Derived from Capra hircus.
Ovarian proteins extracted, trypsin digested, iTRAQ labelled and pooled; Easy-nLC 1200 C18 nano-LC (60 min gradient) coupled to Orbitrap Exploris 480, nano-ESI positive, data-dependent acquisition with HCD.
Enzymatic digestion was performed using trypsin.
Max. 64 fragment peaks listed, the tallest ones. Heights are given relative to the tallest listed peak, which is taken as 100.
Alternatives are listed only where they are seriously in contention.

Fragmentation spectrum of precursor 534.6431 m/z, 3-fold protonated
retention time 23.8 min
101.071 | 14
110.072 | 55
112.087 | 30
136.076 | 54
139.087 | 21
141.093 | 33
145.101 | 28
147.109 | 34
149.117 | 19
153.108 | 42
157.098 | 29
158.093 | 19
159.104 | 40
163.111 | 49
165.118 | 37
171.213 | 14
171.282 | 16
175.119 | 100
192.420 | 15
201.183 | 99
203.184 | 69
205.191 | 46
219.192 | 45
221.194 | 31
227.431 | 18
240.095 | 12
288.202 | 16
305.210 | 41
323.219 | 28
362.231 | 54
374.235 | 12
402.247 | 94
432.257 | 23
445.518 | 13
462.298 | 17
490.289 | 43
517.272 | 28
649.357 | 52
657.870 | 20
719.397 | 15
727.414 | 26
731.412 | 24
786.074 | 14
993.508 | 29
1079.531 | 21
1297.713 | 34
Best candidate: [iTRAQ8plex]-GQYK[iTRAQ8plex]DNIR
Conf.: 99%
PTMs: an iTRAQ 8-plex tag on the N-terminus and an iTRAQ 8-plex tag on K4; Chemical formula: C56[13C]14H116N20[15N]2O20; Calculated monoisotopic mass: 1600.9147 Da; Error: -4.5 ppm; Share of listed intensity explained: 39%; Bond coverage: 6 of 7; Precursor neutral mass: 1600.907 Da; Residues whose order the peaks leave open: Y3-K4
Annotated peaks: 175.119 (y1+) | 288.202 (y2+) | 402.247 (y3+) | 517.272 (y4+) | 362.231 (b1+) | 490.289 (b2+) | 657.870 (b6++) | 158.093 (y1-NH3+) | 1297.713 (b6-NH3+) | 649.357 (b6-NH3++) | 462.298 (a2+) | 101.071 (immonium Q) | 112.087 (immonium R-NH3) | 136.076 (immonium Y) | 305.210 (intact tag)